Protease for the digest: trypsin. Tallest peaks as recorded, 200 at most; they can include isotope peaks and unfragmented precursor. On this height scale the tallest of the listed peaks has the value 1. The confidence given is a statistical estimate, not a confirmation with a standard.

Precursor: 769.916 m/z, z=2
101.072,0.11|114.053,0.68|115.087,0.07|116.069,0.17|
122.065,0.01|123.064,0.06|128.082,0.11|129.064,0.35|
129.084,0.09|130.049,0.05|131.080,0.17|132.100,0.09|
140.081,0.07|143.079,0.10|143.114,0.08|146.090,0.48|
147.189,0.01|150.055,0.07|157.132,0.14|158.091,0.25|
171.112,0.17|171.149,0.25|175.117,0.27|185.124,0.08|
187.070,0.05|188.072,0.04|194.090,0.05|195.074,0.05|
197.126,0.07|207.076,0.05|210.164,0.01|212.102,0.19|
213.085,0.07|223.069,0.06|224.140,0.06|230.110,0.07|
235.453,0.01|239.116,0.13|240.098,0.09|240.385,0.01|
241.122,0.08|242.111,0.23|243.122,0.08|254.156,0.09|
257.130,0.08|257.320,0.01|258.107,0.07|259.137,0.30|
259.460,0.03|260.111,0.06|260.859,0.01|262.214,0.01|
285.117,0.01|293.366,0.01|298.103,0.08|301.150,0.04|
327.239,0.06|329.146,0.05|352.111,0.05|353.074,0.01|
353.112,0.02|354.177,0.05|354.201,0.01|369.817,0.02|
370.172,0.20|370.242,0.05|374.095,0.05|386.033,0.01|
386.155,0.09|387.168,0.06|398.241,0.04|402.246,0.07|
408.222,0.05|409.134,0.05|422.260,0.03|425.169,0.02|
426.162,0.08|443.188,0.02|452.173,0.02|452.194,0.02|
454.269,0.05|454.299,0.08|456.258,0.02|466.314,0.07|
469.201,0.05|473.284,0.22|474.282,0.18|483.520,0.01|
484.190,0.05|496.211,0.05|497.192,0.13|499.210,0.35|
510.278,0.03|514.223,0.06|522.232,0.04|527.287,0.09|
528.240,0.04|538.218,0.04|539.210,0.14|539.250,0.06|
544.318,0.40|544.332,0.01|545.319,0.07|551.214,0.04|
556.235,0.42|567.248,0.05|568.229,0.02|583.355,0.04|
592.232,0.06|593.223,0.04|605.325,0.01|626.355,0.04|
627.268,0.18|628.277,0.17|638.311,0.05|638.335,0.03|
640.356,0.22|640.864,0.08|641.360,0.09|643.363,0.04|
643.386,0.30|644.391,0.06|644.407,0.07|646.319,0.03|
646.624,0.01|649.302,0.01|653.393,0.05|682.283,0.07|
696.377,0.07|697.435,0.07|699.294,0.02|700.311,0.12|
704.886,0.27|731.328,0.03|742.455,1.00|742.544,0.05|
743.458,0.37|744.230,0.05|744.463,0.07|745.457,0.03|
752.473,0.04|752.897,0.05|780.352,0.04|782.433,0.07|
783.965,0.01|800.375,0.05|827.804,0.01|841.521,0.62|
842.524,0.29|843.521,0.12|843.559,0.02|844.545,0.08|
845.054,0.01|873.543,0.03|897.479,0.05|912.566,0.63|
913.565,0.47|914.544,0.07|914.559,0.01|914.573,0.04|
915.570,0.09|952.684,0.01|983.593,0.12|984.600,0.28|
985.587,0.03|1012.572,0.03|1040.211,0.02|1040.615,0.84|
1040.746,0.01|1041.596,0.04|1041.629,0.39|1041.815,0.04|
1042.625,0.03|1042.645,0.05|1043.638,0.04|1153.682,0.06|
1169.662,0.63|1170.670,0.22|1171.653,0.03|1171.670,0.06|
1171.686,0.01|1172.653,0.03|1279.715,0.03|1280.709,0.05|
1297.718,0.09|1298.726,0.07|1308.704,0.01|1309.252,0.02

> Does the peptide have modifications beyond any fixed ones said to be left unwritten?
Affirmative: acetylation on the N-terminus.

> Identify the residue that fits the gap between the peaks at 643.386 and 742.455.
Observed difference: 99.069. Matching residue: valine (V). Residue mass: 99.068.

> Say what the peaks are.
101.072,immonium Q
114.053,b1
115.087,int. AA-28
129.064,int. GA
143.079,int. AA
158.091,y1-17
171.112,int. AV
175.117,y1
187.070,int. EG
240.098,int. QE-18
242.111,b2
258.107,int. QE
329.146,int. EGAA
370.172,b3
402.246,y3
443.188,int. QQEG
456.258,y4-17
473.284,y4
499.210,b4
527.287,y5-17
528.240,a5
538.218,b5-18
539.210,b5-17
544.318,y5
545.319,y5 M+1
556.235,b5
626.355,y6-17
627.268,b6
640.356,y13-18^2
643.386,y6
644.391,y6 M+1
704.886,y14-17^2
742.455,y7
743.458,y7 M+1
744.463,y7 M+2
780.352,b8-17
841.521,y8
842.524,y8 M+1
843.521,y8 M+2
912.566,y9
913.565,y9 M+1
914.573,y9 M+2
983.593,y10
1040.615,y11
1169.662,y12
1170.670,y12 M+1
1171.670,y12 M+2
1279.715,y13-18
1280.709,y13-17
1297.718,y13
1298.726,y13 M+1

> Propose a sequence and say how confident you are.
[+42.0106]-AQQEGAAVVVAALNR
Est. probability: 0.99

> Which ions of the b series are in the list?
b1, b2, b3, b4, b5 and b6.